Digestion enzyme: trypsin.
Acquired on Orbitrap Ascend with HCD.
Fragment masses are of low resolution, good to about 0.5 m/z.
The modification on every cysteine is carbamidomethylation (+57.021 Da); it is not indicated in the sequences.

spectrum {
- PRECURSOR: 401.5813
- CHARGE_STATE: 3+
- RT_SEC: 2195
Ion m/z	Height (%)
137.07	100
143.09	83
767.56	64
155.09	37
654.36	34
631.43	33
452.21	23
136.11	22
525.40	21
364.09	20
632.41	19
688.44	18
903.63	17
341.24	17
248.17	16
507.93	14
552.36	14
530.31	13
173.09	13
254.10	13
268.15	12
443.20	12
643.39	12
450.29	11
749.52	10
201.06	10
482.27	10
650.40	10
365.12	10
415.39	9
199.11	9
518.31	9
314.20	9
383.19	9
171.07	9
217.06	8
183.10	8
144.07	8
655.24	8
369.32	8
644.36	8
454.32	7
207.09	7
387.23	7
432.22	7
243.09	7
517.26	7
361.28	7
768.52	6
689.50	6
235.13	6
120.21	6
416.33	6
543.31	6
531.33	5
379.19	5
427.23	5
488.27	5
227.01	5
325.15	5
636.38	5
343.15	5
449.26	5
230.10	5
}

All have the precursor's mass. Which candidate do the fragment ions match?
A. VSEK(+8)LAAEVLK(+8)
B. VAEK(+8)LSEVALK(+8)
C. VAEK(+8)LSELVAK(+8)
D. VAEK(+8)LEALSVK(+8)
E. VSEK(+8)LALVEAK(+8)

D
b and y ions matched: 7 for A, 11 for B, 11 for C, 14 for D and 7 for E.

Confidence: very high
Annotation: 137.07 -> y1-H2O, 143.09 -> a2, 155.09 -> y1, 171.07 -> b2, 254.10 -> y2, 341.24 -> y3, 452.21 -> y8++, 454.32 -> y4, 507.93 -> y9-H2O++, 525.40 -> y5, 552.36 -> y10++, 636.38 -> y6-H2O, 654.36 -> y6, 655.24 -> y6 iso1, 749.52 -> b7, 767.56 -> y7, 768.52 -> y7 iso1, 903.63 -> y8